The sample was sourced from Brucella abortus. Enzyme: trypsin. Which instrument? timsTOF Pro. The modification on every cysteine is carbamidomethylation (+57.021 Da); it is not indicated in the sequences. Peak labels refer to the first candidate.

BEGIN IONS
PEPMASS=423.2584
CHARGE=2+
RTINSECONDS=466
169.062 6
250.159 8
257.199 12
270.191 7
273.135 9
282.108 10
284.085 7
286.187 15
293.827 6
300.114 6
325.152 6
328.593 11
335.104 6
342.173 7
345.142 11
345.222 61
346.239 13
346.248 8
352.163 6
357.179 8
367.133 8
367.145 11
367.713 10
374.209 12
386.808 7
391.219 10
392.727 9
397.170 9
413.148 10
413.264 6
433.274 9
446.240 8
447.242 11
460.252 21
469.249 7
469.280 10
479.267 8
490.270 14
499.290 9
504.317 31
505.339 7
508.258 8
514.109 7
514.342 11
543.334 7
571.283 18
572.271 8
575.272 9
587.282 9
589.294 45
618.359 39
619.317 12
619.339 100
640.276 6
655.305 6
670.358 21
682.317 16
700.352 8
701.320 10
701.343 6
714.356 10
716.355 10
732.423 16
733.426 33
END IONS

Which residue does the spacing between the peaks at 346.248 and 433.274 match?
Observed difference: 87.026. Matching residue: serine (S). Residue mass: 87.032.

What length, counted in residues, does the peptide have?
Length: 8 residues.

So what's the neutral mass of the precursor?
In daltons, 844.502, from (m/z − 1.00728) × 2.

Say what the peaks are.
y3	346.248
y4	433.274
y5	504.317
y6	619.339
y7	732.423
y2-18	257.199

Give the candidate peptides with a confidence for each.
{"IIDASAKK": "98%"}

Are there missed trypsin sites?
1, after K7.

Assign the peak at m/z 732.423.
mz=732.423; ion=y7; description=the last 7 residues (IDASAKK), charge 1+

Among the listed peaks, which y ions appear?
y3, y4, y5, y6 and y7.

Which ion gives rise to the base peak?
For m/z 619.339, the assignment is y6: the last 6 residues (DASAKK), charge 1+.